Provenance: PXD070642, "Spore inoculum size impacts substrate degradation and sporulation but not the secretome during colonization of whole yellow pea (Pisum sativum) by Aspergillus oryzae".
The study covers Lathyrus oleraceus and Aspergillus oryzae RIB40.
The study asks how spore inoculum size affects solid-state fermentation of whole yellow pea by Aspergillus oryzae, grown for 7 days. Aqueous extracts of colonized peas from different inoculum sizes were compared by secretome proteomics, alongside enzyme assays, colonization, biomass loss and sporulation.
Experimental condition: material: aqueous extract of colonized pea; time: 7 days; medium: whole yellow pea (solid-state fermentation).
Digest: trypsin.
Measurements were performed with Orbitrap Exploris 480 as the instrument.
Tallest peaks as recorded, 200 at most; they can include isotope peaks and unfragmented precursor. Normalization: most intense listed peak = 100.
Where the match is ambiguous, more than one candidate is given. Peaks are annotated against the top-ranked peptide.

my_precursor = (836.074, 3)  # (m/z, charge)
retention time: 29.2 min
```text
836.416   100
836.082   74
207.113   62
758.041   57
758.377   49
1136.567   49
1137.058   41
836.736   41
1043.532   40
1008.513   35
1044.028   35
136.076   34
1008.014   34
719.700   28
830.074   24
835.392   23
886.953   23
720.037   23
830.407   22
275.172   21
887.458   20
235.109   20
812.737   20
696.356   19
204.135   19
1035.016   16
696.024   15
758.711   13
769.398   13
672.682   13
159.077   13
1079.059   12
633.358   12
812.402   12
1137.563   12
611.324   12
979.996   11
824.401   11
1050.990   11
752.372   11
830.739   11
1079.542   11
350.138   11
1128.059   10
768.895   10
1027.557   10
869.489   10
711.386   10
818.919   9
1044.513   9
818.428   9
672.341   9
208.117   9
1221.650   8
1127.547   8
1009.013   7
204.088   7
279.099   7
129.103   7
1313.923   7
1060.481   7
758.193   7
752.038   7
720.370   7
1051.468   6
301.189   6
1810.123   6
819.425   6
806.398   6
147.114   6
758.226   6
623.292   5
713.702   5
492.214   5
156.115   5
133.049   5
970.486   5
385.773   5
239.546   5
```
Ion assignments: y1-H2O+ (129.10) | immonium Y (136.08) | y1+ (147.11) | internal GT (159.08) | y2+ (204.14) | a2+ (207.11) | a2+ iso1 (208.12) | b2+ (235.11) | y3+ (275.17) | internal YN(deam) (279.10) | b3+ (350.14) | b5+ (492.21) | y13++ (611.32) | y7+ (633.36) | y15++ (711.39) | y23+++ (719.70) | y23+++ iso1 (720.04) | y23+++ iso2 (720.37) | y24+++ (758.04) | y24+++ iso1 (758.38) | y24+++ iso2 (758.71) | y16++ (768.90) | y16++ iso1 (769.40) | y25+++ (812.40) | y25+++ iso1 (812.74) | y17++ (818.43) | parent-H2O+++ (830.07) | parent-H2O+++ iso1 (830.41) | parent-H2O+++ iso2 (830.74) | parent+++ (836.08) | parent+++ iso1 (836.42) | y9+ (869.49) | y18++ (886.95) | y18++ iso1 (887.46) | y20-H2O++ (970.49) | y21++ (1008.01) | y21++ iso1 (1008.51) | y21++ iso2 (1009.01) | y11+ (1027.56) | y22-NH3++ (1035.02) | y22++ (1043.53) | y22++ iso1 (1044.03) | b22-H2O++ (1050.99) | b22-NH3++ (1051.47) | y23++ (1079.06) | y24-H2O++ (1127.55) | y24++ (1136.57) | y13+ (1221.65)
Peptide candidates:
  AYN(deam)AAGGQHVDSIGHGTHVSGTIAGK (99%)
Modifications: deamidation on N3
Elemental formula: C106H164N34O37
Calculated mass: 2505.1997 Da
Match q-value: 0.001
Organism: Aspergillus oryzae
Precursor neutral mass: 2505.200 Da
Stretches of unproven order: G6-Q8, S12-I13, G14-H15, G16-T17, H18-V19, S20-I23